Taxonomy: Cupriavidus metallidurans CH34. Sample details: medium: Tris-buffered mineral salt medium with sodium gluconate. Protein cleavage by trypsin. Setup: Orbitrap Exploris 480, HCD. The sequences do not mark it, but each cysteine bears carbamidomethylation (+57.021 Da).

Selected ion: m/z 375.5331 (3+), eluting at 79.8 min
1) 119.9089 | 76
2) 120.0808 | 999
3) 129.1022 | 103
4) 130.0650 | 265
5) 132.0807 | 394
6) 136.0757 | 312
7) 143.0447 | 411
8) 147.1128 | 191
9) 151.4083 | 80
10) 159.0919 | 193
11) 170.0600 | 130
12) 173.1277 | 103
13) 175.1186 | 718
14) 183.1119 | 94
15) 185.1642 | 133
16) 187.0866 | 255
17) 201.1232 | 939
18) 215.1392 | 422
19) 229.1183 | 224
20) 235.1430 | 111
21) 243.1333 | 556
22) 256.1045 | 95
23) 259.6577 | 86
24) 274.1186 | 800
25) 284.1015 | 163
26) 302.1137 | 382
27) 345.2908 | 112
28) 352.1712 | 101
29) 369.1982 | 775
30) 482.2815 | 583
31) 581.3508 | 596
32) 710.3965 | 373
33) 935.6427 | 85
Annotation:
- y1 +R, 175.1186
- y3 +GH, 369.1982
- y4 +I, 482.2815
- y5 +V, 581.3508
- y6 +E, 710.3965
- b2 +DW, 302.1137
- y3-NH3, 352.1712
- b2-H2O, 284.1015
- a2, 274.1186
- internal EV-CO, 201.1232
- internal IE-CO, 215.1392
- internal EV, 229.1183
- internal IE, 243.1333
- immonium W, 159.0919
Proposed peptide: DWIEVIGHR
Probability: 99%
Next best: none
Formula: C51H77N15O14; Precursor mass error: +0.0 ppm; Explained intensity: 63%; Bonds covered: 6 of 8; Source protein: Transcriptional regulator (ScpB/YpuH-like) (Rmet_2035, Q1LLR2); Position in protein: 129-137; Taxon: Cupriavidus metallidurans; Measured neutral mass: 1123.577 Da; Residues whose order the peaks leave open: D1-W2, G7-H8